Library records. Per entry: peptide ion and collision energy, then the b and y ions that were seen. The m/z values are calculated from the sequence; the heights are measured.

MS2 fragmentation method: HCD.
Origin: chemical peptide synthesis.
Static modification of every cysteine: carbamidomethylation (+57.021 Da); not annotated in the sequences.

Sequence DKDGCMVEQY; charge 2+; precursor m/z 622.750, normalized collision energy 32
m/z 182.08 intensidad 999 y1
m/z 244.13 intensidad 148 b2
m/z 310.14 intensidad 386 y2
m/z 359.16 intensidad 131 b3
m/z 403.66 intensidad 42 b7++
m/z 416.18 intensidad 44 b4
m/z 439.18 intensidad 51 y3
m/z 576.21 intensidad 234 b5
m/z 707.25 intensidad 563 b6
m/z 806.32 intensidad 516 b7
m/z 935.36 intensidad 297 b8
m/z 1063.42 intensidad 113 b9

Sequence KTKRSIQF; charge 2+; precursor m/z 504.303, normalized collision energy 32
m/z 166.09 intensidad 204 y1
m/z 294.14 intensidad 88 y2
m/z 421.76 intensidad 746 b7++
m/z 650.36 intensidad 87 y5
m/z 778.46 intensidad 514 y6
m/z 842.52 intensidad 175 b7
m/z 879.50 intensidad 999 y7

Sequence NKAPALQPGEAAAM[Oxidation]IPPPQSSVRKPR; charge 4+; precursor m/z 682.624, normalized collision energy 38
m/z 175.12 intensidad 21 y1
m/z 186.13 intensidad 4 y4+++
m/z 243.15 intensidad 51 b2
m/z 272.17 intensidad 25 y2
m/z 298.18 intensidad 5 b6++
m/z 314.18 intensidad 74 b3
m/z 352.21 intensidad 8 y9+++
m/z 362.21 intensidad 8 b7++
m/z 371.74 intensidad 3 y6++
m/z 384.56 intensidad 47 y10+++
m/z 400.27 intensidad 22 y3
m/z 411.24 intensidad 25 b4
m/z 415.25 intensidad 4 y7++
m/z 416.91 intensidad 49 y11+++
m/z 479.28 intensidad 7 y8++
m/z 482.27 intensidad 60 b5
m/z 503.77 intensidad 11 b10++
m/z 527.30 intensidad 4 y14+++
m/z 527.81 intensidad 115 y9++
m/z 539.29 intensidad 18 b11++
m/z 574.81 intensidad 23 b12++
m/z 576.34 intensidad 290 y10++
m/z 595.36 intensidad 79 b6
m/z 610.33 intensidad 24 b13++
m/z 624.86 intensidad 999 y11++
m/z 669.03 intensidad 15 y19+++
m/z 681.40 intensidad 108 y12++
m/z 683.84 intensidad 6 b14++
m/z 723.41 intensidad 162 b7
m/z 742.47 intensidad 5 y6
m/z 754.92 intensidad 59 y13++
m/z 790.44 intensidad 62 y14++
m/z 825.96 intensidad 34 y15++
m/z 861.48 intensidad 20 y16++
m/z 877.49 intensidad 4 b9
m/z 926.00 intensidad 7 y17++
m/z 954.51 intensidad 10 y18++
m/z 1003.04 intensidad 39 y19++
m/z 1006.53 intensidad 10 b10
m/z 1054.61 intensidad 26 y9
m/z 1077.57 intensidad 9 b11
m/z 1148.61 intensidad 7 b12
m/z 1151.66 intensidad 28 y10
m/z 1219.64 intensidad 6 b13
m/z 1248.72 intensidad 38 y11
m/z 1366.68 intensidad 5 b14

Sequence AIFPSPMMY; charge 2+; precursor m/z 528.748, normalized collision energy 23
m/z 182.08 intensidad 999 y1
m/z 185.13 intensidad 145 b2
m/z 313.12 intensidad 237 y2
m/z 332.20 intensidad 74 b3
m/z 516.28 intensidad 57 b5
m/z 541.21 intensidad 133 y4
m/z 628.25 intensidad 39 y5
m/z 725.30 intensidad 222 y6
m/z 744.37 intensidad 349 b7
m/z 872.37 intensidad 128 y7
m/z 875.42 intensidad 437 b8

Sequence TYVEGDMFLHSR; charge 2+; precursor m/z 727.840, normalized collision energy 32
m/z 175.12 intensidad 74 y1
m/z 262.15 intensidad 170 y2
m/z 265.12 intensidad 999 b2
m/z 364.19 intensidad 153 b3
m/z 395.71 intensidad 19 y6++
m/z 399.21 intensidad 238 y3
m/z 453.22 intensidad 6 y7++
m/z 481.73 intensidad 59 y8++
m/z 493.23 intensidad 28 b4
m/z 512.29 intensidad 169 y4
m/z 546.25 intensidad 86 y9++
m/z 595.78 intensidad 213 y10++
m/z 659.36 intensidad 180 y5
m/z 665.28 intensidad 24 b6
m/z 677.32 intensidad 44 y11++
m/z 790.40 intensidad 381 y6
m/z 796.32 intensidad 7 b7
m/z 905.43 intensidad 120 y7
m/z 943.39 intensidad 6 b8
m/z 962.45 intensidad 737 y8
m/z 1056.47 intensidad 12 b9
m/z 1091.49 intensidad 907 y9
m/z 1190.56 intensidad 683 y10
m/z 1193.53 intensidad 15 b10
m/z 1280.56 intensidad 7 b11
m/z 1353.63 intensidad 15 y11

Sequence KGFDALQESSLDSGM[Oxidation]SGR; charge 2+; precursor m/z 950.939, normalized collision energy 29
m/z 175.12 intensidad 298 y1
m/z 186.12 intensidad 67 b2
m/z 232.14 intensidad 146 y2
m/z 319.17 intensidad 158 y3
m/z 333.19 intensidad 242 b3
m/z 448.22 intensidad 998 b4
m/z 519.26 intensidad 427 b5
m/z 523.23 intensidad 143 y5
m/z 610.26 intensidad 999 y6
m/z 632.34 intensidad 745 b6
m/z 725.29 intensidad 276 y7
m/z 760.40 intensidad 380 b7
m/z 838.37 intensidad 223 y8
m/z 858.38 intensidad 73 y16++
m/z 889.44 intensidad 484 b8
m/z 925.40 intensidad 315 y9
m/z 976.47 intensidad 200 b9
m/z 1012.44 intensidad 684 y10
m/z 1063.51 intensidad 101 b10
m/z 1141.48 intensidad 508 y11
m/z 1176.59 intensidad 88 b11
m/z 1269.54 intensidad 445 y12
m/z 1291.62 intensidad 380 b12
m/z 1382.62 intensidad 187 y13
m/z 1453.66 intensidad 157 y14

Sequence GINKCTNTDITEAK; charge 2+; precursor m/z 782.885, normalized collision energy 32
m/z 147.11 intensidad 220 y1
m/z 171.11 intensidad 282 b2
m/z 218.15 intensidad 576 y2
m/z 285.16 intensidad 204 b3
m/z 347.19 intensidad 171 y3
m/z 413.25 intensidad 104 b4
m/z 448.24 intensidad 461 y4
m/z 502.73 intensidad 78 b9++
m/z 559.27 intensidad 24 b10++
m/z 561.32 intensidad 293 y5
m/z 573.28 intensidad 201 b5
m/z 576.76 intensidad 25 y10++
m/z 609.79 intensidad 36 b11++
m/z 640.81 intensidad 306 y11++
m/z 674.33 intensidad 90 b6
m/z 676.35 intensidad 140 y6
m/z 697.83 intensidad 464 y12++
m/z 754.37 intensidad 34 y13++
m/z 777.40 intensidad 154 y7
m/z 788.37 intensidad 66 b7
m/z 889.42 intensidad 35 b8
m/z 891.44 intensidad 261 y8
m/z 992.49 intensidad 612 y9
m/z 1004.45 intensidad 206 b9
m/z 1117.53 intensidad 94 b10
m/z 1152.52 intensidad 999 y10
m/z 1218.58 intensidad 32 b11
m/z 1280.62 intensidad 183 y11
m/z 1347.62 intensidad 64 b12
m/z 1394.66 intensidad 115 y12
m/z 1418.66 intensidad 27 b13

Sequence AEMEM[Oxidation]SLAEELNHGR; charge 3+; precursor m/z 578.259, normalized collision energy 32
m/z 175.12 intensidad 108 y1
m/z 201.09 intensidad 999 b2
m/z 232.14 intensidad 228 y2
m/z 298.67 intensidad 39 y5++
m/z 332.13 intensidad 74 b3
m/z 363.19 intensidad 57 y6++
m/z 369.20 intensidad 211 y3
m/z 427.71 intensidad 96 y7++
m/z 461.17 intensidad 39 b4
m/z 463.23 intensidad 317 y8++
m/z 483.24 intensidad 373 y4
m/z 519.77 intensidad 195 y9++
m/z 563.29 intensidad 368 y10++
m/z 596.33 intensidad 291 y5
m/z 636.80 intensidad 364 y11++
m/z 701.33 intensidad 257 y12++
m/z 725.37 intensidad 380 y6
m/z 766.85 intensidad 284 y13++
m/z 854.41 intensidad 452 y7
m/z 925.45 intensidad 729 y8
m/z 1038.53 intensidad 129 y9
m/z 1125.56 intensidad 208 y10
m/z 1272.60 intensidad 16 y11

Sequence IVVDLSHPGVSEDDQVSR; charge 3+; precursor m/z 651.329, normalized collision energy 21
m/z 175.12 intensidad 14 y1
m/z 213.16 intensidad 311 b2
m/z 312.23 intensidad 21 b3
m/z 427.26 intensidad 15 b4
m/z 468.21 intensidad 10 y8++
m/z 540.34 intensidad 10 b5
m/z 594.78 intensidad 33 y11++
m/z 663.31 intensidad 14 y12++
m/z 706.82 intensidad 49 y13++
m/z 719.33 intensidad 10 y6
m/z 763.37 intensidad 72 y14++
m/z 820.88 intensidad 175 y15++
m/z 870.41 intensidad 999 y16++
m/z 919.95 intensidad 96 y17++
m/z 1188.55 intensidad 23 y11

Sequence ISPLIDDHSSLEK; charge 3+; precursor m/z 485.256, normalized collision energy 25
m/z 147.11 intensidad 32 y1
m/z 201.12 intensidad 209 b2
m/z 276.16 intensidad 9 y2
m/z 298.18 intensidad 17 b3
m/z 350.68 intensidad 9 y6++
m/z 389.24 intensidad 4 y3
m/z 408.20 intensidad 54 y7++
m/z 411.26 intensidad 9 b4
m/z 465.71 intensidad 15 y8++
m/z 476.27 intensidad 16 y4
m/z 489.75 intensidad 6 b9++
m/z 522.25 intensidad 141 y9++
m/z 563.30 intensidad 36 y5
m/z 578.80 intensidad 117 y10++
m/z 627.32 intensidad 999 y11++
m/z 670.84 intensidad 275 y12++
m/z 700.36 intensidad 23 y6
m/z 815.39 intensidad 22 y7
m/z 930.42 intensidad 70 y8
m/z 978.49 intensidad 7 b9
m/z 1043.50 intensidad 78 y9
m/z 1156.58 intensidad 17 y10

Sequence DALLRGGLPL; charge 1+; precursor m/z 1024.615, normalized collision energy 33
m/z 132.10 intensidad 19 y1
m/z 187.07 intensidad 44 b2
m/z 229.15 intensidad 236 y2
m/z 300.16 intensidad 339 b3
m/z 413.24 intensidad 111 b4
m/z 569.34 intensidad 237 b5
m/z 612.38 intensidad 48 y6
m/z 626.36 intensidad 34 b6
m/z 683.38 intensidad 55 b7
m/z 725.47 intensidad 28 y7
m/z 796.47 intensidad 202 b8
m/z 838.55 intensidad 42 y8
m/z 909.59 intensidad 999 y9